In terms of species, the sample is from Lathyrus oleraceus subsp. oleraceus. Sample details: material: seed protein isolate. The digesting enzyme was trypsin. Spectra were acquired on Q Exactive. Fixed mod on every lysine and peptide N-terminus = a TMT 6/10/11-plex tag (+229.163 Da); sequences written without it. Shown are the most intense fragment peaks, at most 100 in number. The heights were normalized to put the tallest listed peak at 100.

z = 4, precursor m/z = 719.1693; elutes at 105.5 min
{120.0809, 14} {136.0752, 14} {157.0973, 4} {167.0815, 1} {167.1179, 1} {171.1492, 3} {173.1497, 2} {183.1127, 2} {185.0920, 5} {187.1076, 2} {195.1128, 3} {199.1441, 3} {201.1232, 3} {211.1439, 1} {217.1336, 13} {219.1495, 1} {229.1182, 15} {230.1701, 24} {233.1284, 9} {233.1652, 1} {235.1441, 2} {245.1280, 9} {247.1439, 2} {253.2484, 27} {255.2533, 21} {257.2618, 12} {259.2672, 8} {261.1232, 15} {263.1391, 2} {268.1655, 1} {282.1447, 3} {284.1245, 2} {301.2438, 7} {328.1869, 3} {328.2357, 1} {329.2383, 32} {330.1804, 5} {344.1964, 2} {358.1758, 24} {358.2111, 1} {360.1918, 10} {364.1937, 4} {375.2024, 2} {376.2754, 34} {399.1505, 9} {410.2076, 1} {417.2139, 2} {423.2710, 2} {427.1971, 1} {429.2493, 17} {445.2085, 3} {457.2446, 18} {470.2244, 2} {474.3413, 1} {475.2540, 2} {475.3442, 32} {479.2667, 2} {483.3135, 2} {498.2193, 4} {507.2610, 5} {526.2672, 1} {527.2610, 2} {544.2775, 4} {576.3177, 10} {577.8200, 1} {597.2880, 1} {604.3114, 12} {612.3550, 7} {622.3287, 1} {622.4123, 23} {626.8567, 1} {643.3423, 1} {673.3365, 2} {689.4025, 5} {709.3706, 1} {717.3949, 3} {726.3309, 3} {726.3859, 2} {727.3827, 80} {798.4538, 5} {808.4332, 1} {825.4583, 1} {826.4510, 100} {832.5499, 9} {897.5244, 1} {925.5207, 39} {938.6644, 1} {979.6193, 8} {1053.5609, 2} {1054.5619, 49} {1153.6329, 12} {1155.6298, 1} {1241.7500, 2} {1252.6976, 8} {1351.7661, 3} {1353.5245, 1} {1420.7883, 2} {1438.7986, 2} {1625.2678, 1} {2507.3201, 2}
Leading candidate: VPGEDVVEVVVSPPYVFLPFVK
Certainty: secure
Mods: only the fixed ones; Monoisotopic mass: 2872.6396 Da; Precursor mass error: +3.0 ppm
Peak annotations:
826.45  b6
727.38  b5
1054.56  b8
925.52  b7
376.28  y1
329.24  b1
475.34  y2
358.18  int PPY
230.17  intact tag
622.41  y3
457.24  int PPYV
229.12  int VE
261.12  int PY
120.08  imm. F
136.08  imm. Y
217.13  int PF-CO
1153.63  b9
604.31  int PPYVF
360.19  int PYV
233.13  int PY-CO
399.15  int PGED
245.13  int PF
832.55  y5
1252.70  b10
979.62  y6
612.36  b4
301.24  a1
798.45  a6
507.26  int PYVF
185.09  int SP
498.22  int PGEDV
157.10  int SP-CO
195.11  int PP
199.14  int VV
201.12  int VE-CO
328.19  int VVE
171.15  int VV-CO
282.14  int SPP
445.21  int SPPY
717.39  int PPYVFL
1351.77  b11
1438.80  b12
187.11  int VS
235.14  int YV-CO
483.31  b3
1420.79  b12-H2O
1241.75  y8
263.14  int YV
247.14  int VF
344.20  int PFV
284.12  int PGE
167.12  int PP-CO
219.15  int VF-CO
358.21  int FLP
167.08  int SP-H2O
211.14  int LP
597.29  int PGEDVV
808.43  b6-H2O
897.52  a7
410.21  int YVF
709.37  b5-H2O